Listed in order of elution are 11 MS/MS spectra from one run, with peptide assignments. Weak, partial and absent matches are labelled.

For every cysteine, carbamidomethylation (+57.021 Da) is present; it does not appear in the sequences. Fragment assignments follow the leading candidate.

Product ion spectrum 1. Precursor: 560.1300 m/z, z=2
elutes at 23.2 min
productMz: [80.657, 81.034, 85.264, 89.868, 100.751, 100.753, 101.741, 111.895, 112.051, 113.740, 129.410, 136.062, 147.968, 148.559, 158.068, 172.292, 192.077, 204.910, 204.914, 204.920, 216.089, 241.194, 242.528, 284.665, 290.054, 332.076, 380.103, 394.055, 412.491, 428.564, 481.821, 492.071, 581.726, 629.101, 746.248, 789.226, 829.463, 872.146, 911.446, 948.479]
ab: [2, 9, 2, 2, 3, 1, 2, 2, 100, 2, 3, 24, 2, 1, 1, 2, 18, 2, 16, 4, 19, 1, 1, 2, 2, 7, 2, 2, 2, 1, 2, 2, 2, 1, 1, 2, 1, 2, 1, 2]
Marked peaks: nothing assigned
Hits: unidentified

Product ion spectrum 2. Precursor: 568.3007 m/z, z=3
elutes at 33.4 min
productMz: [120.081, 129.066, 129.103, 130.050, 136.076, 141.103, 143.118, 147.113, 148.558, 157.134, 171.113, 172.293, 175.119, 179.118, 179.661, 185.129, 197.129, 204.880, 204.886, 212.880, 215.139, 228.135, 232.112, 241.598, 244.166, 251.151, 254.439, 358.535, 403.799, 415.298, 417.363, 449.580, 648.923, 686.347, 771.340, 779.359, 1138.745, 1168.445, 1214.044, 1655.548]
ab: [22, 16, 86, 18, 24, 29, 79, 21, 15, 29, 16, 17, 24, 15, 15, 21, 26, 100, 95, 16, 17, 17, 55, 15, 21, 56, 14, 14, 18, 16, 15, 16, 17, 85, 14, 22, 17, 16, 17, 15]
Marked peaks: nothing assigned
Hits: no reliable match

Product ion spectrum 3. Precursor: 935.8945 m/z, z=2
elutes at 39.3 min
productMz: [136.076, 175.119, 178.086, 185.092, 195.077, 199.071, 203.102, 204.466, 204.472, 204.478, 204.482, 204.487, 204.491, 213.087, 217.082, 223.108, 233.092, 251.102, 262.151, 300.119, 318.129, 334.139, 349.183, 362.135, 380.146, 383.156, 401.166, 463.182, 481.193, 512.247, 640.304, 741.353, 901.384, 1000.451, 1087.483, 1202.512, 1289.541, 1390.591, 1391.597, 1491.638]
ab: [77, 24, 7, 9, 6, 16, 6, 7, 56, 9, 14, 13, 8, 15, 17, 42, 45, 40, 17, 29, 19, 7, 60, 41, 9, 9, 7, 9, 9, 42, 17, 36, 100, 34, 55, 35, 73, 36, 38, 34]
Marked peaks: nothing assigned
Hits: not identified

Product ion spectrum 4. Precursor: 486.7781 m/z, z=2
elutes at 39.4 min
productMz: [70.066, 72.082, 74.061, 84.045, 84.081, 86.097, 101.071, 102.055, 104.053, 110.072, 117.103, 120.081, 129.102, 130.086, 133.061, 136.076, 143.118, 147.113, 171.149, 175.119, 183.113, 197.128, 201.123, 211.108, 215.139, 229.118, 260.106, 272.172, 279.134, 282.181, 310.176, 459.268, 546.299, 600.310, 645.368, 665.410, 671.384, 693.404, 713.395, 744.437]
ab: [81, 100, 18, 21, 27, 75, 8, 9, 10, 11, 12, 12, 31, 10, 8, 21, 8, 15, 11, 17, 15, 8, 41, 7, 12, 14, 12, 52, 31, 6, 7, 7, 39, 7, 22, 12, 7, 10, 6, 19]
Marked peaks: {"175.119": "y1 +R", "459.268": "y4 +VNA", "546.299": "y5 +S", "645.368": "y6 +V", "744.437": "y7 +V", "229.118": "b2 +EV", "211.108": "b2-H2O", "310.176": "b3-H2O", "102.055": "a1", "201.123": "a2", "72.082": "immonium V", "84.045": "immonium E-H2O"}
Hits:
#1 EVVVSVNAR (confidence 0.95)
Monoisotopic mass: 971.5400 Da; Error: +1.7 ppm; Order not fixed by the main ion series: E1-V2, V6-A8

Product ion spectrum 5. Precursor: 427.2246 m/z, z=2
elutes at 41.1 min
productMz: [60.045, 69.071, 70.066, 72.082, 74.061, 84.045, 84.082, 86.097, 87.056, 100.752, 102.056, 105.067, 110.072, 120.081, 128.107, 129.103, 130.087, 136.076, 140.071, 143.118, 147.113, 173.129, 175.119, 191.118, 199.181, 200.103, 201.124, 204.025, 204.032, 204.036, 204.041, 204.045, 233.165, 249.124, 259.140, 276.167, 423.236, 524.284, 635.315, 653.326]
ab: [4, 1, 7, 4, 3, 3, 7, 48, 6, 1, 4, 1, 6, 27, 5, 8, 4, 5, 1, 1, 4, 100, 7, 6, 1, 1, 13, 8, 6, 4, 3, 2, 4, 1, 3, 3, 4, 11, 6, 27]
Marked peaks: {"175.119": "y1 +R", "276.167": "y2 +T", "423.236": "y3 +F", "524.284": "y4 +T", "653.326": "y5 +E", "201.124": "b2 +SI", "259.140": "y2-NH3", "635.315": "y5-H2O", "60.045": "a1", "173.129": "a2", "249.124": "int(TF)", "74.061": "immonium T", "84.045": "immonium E-H2O", "86.097": "immonium L/I", "102.056": "immonium E", "120.081": "immonium F"}
Hits:
#1 SIETFTR (confidence 0.85)
Monoisotopic mass: 852.4341 Da; Error: +0.6 ppm; Order not fixed by the main ion series: S1-I2

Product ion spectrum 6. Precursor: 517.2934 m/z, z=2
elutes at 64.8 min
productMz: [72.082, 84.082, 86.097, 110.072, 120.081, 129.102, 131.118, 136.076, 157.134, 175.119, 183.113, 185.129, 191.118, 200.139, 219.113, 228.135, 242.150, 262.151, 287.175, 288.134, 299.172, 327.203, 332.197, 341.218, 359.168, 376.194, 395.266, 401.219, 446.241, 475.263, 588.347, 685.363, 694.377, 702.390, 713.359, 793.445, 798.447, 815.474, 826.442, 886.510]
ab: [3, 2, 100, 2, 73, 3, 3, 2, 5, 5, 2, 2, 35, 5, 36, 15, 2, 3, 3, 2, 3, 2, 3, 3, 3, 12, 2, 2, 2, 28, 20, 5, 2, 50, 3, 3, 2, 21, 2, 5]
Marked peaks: {"175.119": "y1 +R", "588.347": "y6", "702.390": "y7 +N", "815.474": "y8 +L", "886.510": "y9 +A", "219.113": "b2 +FA", "332.197": "b3 +L", "446.241": "b4 +N", "685.363": "y7-NH3", "798.447": "y8-NH3", "191.118": "a2", "157.134": "int(AL-CO)", "185.129": "int(AL)", "200.139": "int(LN-CO)", "228.135": "int(LN)", "299.172": "int(ALN)", "72.082": "immonium V", "86.097": "immonium L/I", "120.081": "immonium F"}
Hits:
#1 FALNASGVVR (confidence 0.85)
Monoisotopic mass: 1032.5716 Da; Error: +0.6 ppm; Order not fixed by the main ion series: A5-V9

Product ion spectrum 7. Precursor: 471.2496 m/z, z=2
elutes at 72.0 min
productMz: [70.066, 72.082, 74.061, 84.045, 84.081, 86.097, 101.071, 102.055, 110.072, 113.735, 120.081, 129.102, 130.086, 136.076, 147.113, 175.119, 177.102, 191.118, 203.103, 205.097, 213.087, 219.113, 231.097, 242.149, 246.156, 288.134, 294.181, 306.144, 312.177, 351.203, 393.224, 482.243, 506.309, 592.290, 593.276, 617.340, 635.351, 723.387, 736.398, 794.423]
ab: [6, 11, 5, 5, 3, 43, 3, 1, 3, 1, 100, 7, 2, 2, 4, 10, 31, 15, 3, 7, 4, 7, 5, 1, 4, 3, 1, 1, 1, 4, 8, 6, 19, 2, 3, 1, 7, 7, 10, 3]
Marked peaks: {"147.113": "y1 +K", "294.181": "y2 +F", "351.203": "y3 +G", "723.387": "y6 +CVL", "794.423": "y7 +A", "219.113": "b2 +FA", "129.102": "y1-H2O", "130.086": "y1-NH3", "191.118": "a2", "177.102": "int(GF-CO)", "205.097": "int(GF)", "72.082": "immonium V", "84.081": "immonium K-NH3", "86.097": "immonium L/I", "120.081": "immonium F"}
Hits:
#1 FACVLGFK (confidence 0.75)

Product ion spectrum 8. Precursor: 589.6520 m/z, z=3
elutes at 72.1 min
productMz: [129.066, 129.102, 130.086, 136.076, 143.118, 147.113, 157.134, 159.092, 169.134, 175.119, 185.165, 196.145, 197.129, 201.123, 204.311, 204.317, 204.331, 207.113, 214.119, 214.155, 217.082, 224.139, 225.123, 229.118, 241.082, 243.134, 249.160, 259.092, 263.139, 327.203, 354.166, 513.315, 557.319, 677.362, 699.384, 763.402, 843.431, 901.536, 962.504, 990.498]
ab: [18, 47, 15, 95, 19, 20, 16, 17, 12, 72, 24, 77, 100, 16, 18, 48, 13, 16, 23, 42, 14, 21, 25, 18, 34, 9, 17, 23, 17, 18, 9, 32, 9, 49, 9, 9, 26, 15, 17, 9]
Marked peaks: {"175.119": "y1 +R", "513.315": "y4 +PQL", "763.402": "y12++", "224.139": "b2-H2O", "225.123": "b2-NH3", "354.166": "b3-NH3", "214.155": "a2"}
Hits:
#1 QLEEELENLRPQLR (confidence 0.60)

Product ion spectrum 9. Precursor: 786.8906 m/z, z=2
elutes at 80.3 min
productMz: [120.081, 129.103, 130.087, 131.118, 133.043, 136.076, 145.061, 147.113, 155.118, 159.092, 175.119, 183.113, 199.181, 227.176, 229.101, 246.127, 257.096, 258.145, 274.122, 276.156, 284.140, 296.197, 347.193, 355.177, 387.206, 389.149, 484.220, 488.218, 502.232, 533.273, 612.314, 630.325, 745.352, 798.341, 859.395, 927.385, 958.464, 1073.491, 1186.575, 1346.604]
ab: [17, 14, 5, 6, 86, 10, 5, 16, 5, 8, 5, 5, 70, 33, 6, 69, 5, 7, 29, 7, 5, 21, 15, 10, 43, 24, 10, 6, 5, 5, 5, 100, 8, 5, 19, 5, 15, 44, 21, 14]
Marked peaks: nothing assigned
Hits: none found

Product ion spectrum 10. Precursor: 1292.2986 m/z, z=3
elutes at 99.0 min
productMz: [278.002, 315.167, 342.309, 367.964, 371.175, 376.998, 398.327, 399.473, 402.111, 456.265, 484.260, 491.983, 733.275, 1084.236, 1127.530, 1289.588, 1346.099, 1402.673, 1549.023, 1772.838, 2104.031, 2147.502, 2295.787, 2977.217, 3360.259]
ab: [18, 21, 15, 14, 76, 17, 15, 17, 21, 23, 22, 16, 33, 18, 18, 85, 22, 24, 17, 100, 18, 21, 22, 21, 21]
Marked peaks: nothing assigned
Hits: unassigned

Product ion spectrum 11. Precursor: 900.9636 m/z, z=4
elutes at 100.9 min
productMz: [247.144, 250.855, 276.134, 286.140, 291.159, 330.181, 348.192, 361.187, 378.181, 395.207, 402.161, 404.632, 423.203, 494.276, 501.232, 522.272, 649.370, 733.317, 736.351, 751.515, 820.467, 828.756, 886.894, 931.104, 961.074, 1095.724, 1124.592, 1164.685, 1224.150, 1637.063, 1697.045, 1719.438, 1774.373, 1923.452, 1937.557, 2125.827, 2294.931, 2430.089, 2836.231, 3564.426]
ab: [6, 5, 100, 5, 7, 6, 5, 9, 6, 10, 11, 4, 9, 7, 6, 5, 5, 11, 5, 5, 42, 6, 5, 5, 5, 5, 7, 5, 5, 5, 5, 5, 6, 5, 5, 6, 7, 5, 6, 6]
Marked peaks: {"820.467": "y7", "1124.592": "y19++", "276.134": "b3 +GFA", "423.203": "b4 +F", "522.272": "b5 +V", "736.351": "b7-H2O", "395.207": "a4", "494.276": "a5", "247.144": "int(FV)", "286.140": "int(IDG)", "330.181": "int(FVT-H2O)", "348.192": "int(FVT)", "402.161": "int(SDQA)"}
Hits:
#1 GFAFVTMSDQAVVDTILEHRPHTIDGQTVFLR (confidence 0.60)

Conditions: Proteins were subjected to digestion with trypsin. Instrument: Q Exactive.